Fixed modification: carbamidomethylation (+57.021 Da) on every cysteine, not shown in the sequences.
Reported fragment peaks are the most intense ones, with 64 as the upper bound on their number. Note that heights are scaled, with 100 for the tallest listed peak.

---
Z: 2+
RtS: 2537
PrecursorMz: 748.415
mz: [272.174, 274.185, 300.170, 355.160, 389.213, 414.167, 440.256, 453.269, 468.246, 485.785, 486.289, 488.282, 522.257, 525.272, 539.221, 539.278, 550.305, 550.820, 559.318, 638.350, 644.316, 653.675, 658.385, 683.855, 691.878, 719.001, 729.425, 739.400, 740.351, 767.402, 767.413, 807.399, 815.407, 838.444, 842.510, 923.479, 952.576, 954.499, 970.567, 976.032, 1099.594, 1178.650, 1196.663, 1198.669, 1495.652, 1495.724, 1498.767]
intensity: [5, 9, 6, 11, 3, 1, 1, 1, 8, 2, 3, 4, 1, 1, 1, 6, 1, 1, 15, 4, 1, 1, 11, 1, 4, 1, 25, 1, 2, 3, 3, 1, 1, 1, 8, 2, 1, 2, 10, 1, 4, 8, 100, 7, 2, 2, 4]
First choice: LWPEQIAVAVDVR 0.99
PTMs: none | Monoisotopic mass: 1494.8195 Da | Bond coverage: 11 of 12 | Protein: 1-(5-phosphoribosyl)-5-[(5-phosphoribosylamino)methylideneamino] imidazole-4-carboxamide isomerase (hisA, Q9A230) | Protein positions: 119-131 | Species: Caulobacter vibrioides | Measured neutral mass: 1494.815 Da
Marked peaks: {"a2": 272.174, "y2": 274.185, "b2": 300.170, "internal PEQ": 355.160, "y3": 389.213, "internal PEQI": 468.246, "y9 2+": 485.785, "y9 2+ isotope": 486.289, "y4": 488.282, "internal PEQIA": 539.278, "y10 2+": 550.305, "y5": 559.318, "internal PEQIAV": 638.350, "y6": 658.385, "y12 2+": 691.878, "y7": 729.425, "p-H2O 2+": 739.400, "b6": 767.413, "b7": 838.444, "y8": 842.510, "y9": 970.567, "y10": 1099.594, "y11-H2O": 1178.650, "y11": 1196.663}

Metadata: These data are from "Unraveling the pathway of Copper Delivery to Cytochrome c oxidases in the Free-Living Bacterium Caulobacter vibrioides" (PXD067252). Sample organism: Caulobacter vibrioides NA1000. Sample details: strain: NA1000; material: whole cells. The proteins underwent trypsin digestion. Spectrometer: timsTOF Pro.